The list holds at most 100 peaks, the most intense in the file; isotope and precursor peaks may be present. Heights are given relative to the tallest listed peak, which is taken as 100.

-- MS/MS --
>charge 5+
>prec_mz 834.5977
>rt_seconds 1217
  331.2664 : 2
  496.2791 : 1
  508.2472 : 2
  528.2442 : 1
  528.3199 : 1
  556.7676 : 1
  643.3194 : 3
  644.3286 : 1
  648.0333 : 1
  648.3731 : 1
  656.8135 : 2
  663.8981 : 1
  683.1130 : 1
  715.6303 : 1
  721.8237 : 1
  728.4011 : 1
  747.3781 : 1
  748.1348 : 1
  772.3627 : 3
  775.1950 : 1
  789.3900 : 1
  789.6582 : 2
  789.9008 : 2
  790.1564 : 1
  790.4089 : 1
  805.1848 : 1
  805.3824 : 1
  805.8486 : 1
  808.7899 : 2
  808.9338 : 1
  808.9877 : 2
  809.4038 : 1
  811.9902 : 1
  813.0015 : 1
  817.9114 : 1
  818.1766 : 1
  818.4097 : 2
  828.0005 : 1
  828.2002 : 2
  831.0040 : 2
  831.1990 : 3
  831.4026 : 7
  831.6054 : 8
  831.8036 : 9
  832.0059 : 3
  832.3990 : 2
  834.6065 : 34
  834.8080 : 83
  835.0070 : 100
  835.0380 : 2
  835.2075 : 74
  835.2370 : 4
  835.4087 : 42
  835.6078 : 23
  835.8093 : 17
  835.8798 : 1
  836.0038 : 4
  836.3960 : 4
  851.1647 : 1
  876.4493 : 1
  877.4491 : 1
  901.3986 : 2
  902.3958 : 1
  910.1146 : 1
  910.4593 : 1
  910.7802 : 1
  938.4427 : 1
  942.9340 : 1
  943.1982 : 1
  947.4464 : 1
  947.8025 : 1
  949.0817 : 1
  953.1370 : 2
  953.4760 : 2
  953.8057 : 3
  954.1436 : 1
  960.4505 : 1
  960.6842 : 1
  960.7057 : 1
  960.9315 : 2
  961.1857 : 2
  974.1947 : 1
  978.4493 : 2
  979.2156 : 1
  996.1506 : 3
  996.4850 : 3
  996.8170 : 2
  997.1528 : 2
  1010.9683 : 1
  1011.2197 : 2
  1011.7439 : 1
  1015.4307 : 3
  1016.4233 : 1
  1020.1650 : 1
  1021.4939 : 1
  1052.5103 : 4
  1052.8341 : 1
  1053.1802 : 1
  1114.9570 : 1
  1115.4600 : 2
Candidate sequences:
1) [Acetyl]-SQKQEEENPAEETGEEKQDTQEKEGILPERAEEAKL	0.35
2) other	0.65
Explained peaks: 835.0070 [parent^5 13C2]; 834.8080 [parent^5 13C]; 835.2075 [parent^5 13C3]; 834.6065 [parent^5]; 831.8036 [parent-NH3^5 13C3]; 831.6054 [parent-NH3^5 13C2]; 831.4026 [parent-NH3^5 13C]; 953.8057 [y25+++ 13C2]; 996.4850 [y26+++ 13C]; 1015.4307 [b8]; 831.1990 [parent-NH3^5]; 643.3194 [b5]; 772.3627 [b6]; 996.1506 [y26+++]; 808.7899 [y35^5]; 996.8170 [y26+++ 13C2]; 953.1370 [y25+++]; 997.1528 [y26+++ 13C3]; 831.0040 [parent-H2O^5]; 953.4760 [y25+++ 13C]; 808.9877 [y35^5 13C]; 1115.4600 [b19++ 13C]; 901.3986 [b7]; 656.8135 [b11++]; 556.7676 [b9++]; 644.3286 [b5 13C]; 1114.9570 [b19++]; 910.1146 [y24+++]; 910.7802 [y24+++ 13C2]; 910.4593 [y24+++ 13C]; 528.3199 [y14+++]; 954.1436 [y25+++ 13C3]; 1016.4233 [b8 13C]; 876.4493 [y23+++]; 902.3958 [b7 13C]

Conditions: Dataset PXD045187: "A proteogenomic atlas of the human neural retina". Sample from Homo sapiens. Conditions of this sample: material: neural retina; clinical group: healthy (no visual impairment). Digestion of the proteins employed chymotrypsin. Instrument = timsTOF Pro 2.